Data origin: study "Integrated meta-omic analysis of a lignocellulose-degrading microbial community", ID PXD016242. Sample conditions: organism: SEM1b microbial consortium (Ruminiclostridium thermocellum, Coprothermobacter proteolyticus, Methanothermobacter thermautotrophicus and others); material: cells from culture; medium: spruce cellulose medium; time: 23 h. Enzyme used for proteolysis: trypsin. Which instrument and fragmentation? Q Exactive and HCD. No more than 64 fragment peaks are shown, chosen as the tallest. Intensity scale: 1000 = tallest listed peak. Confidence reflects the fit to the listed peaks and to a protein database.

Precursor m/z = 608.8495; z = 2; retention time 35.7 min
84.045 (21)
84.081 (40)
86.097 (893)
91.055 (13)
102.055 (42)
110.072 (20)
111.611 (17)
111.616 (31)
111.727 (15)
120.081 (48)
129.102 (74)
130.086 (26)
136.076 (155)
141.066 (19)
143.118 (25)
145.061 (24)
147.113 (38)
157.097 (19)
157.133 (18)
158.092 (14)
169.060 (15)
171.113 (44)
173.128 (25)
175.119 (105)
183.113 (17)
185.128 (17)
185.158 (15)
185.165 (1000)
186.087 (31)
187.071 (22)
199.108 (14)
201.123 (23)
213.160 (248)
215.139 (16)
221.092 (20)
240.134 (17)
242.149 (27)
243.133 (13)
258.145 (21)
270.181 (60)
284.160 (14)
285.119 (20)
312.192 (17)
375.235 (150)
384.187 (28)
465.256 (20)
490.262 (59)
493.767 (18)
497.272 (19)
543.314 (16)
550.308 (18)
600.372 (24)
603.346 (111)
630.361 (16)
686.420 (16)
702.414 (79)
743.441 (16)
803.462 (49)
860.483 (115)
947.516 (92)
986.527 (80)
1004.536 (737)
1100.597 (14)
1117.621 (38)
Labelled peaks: 175.119 y1; 375.235 y3; 490.262 y4; 603.346 y5; 702.414 y6; 803.462 y7; 860.483 y8; 947.516 y9; 1004.536 y10; 1117.621 y11; 213.160 b2; 270.181 b3; 158.092 y1-NH3; 465.256 y9-H2O²⁺; 986.527 y10-H2O; 493.767 y10-H2O²⁺; 1100.597 y11-NH3; 550.308 y11-H2O²⁺; 497.272 b6-H2O; 185.165 a2; 143.118 internal IG-CO; 145.061 internal GS; 171.113 internal IG; 173.128 internal TV-CO; 183.113 internal TV-H2O; 201.123 internal TV; 240.134 internal IGS-H2O; 258.145 internal IGS; 86.097 immonium L/I
Peptide call: VIGSGTVLDSIR (confidence 0.99)
Modifications: none | Molecular formula: C52H93N15O18 | Calculated mass: 1215.6823 Da | Bond coverage: 10 of 11 | Protein match: L-lactate dehydrogenase (ldh, A3DCA4) | Position in protein: 144-155